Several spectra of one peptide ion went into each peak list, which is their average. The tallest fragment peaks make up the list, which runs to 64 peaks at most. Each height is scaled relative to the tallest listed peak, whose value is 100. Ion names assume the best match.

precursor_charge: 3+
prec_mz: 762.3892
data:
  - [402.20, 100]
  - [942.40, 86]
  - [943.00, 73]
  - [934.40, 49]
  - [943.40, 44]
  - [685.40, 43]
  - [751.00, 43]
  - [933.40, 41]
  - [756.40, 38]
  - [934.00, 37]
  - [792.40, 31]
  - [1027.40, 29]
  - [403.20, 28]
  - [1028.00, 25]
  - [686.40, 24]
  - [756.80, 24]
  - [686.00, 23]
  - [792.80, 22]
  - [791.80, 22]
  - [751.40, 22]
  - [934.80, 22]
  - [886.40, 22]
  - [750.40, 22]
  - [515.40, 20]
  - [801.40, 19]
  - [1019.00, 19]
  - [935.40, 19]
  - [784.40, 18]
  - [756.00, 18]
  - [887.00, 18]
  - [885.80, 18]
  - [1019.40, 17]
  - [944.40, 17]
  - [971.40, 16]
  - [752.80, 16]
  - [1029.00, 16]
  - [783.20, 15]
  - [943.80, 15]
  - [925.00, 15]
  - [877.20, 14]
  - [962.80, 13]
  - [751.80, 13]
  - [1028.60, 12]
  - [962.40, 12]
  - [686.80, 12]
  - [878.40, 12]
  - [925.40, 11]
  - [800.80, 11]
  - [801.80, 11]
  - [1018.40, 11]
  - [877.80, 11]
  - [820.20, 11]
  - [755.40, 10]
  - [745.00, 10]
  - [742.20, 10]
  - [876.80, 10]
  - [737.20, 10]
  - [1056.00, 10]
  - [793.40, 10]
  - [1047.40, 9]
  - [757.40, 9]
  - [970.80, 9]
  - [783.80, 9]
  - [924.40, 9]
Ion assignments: 402.20 = y4 | 515.40 = y5 +L | 685.40 = y7 +GI | 784.40 = y8 +V | 934.40 = y18²⁺ | 886.40 = b7 | 751.40 = b13²⁺ | 800.80 = b14²⁺ +V | 942.40 = b17²⁺ +GIL | 1056.00 = b20²⁺ +GLG | 1027.40 = y19²⁺ or b19²⁺ | 756.40 = parent-H2O³⁺ | 403.20 = y4 13C
Sequence: TMWLC(+57.02)GHELANSTVGILGLGR
Probability correct: 99%
Mods: carbamidomethylation on C5
Theoretical neutral mass: 2284.1456 Da
Share of listed intensity explained: 34%
Cleavages seen: 7 of 20

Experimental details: The sample was obtained from Danio rerio. The spectra were recorded with CID fragmentation. Fragments were measured at unit resolution, so match them within 0.5 m/z.